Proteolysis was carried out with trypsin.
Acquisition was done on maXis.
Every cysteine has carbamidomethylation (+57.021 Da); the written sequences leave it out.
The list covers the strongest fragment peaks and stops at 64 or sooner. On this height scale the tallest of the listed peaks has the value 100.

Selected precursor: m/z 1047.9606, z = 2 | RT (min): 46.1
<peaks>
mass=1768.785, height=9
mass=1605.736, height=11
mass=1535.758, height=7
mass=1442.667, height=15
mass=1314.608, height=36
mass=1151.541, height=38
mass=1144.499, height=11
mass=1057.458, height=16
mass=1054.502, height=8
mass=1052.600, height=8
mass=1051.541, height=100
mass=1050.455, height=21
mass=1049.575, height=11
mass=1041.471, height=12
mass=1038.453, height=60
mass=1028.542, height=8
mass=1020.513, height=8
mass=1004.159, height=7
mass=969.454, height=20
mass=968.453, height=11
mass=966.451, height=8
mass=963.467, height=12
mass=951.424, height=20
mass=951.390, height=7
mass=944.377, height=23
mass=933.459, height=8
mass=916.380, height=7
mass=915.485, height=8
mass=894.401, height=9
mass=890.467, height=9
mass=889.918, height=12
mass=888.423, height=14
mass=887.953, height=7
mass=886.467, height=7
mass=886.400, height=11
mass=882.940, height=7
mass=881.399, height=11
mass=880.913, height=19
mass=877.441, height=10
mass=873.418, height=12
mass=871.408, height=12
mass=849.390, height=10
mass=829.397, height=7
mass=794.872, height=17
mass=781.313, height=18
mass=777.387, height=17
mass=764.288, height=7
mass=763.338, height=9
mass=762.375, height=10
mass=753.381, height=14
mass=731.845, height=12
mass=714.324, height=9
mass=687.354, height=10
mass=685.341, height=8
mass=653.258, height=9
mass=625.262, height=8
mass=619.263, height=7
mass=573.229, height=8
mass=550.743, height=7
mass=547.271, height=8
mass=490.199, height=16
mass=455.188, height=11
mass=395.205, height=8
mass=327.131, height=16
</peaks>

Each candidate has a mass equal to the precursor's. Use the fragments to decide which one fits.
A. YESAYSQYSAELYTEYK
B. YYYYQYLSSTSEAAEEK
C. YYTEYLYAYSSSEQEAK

Choice B (YYYYQYLSSTSEAAEEK).

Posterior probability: 99%
Assignments:
327.131 → b2
455.188 → int(YYQ)
490.199 → b3
547.271 → y5
625.262 → a4
653.258 → b4
763.338 → y7
764.288 → b5-NH3
781.313 → b5
916.380 → a6
944.377 → b6
951.424 → y9
1038.453 → y10
1057.458 → b7
1144.499 → b8
1151.541 → y11
1314.608 → y12
1442.667 → y13
1605.736 → y14
1768.785 → y15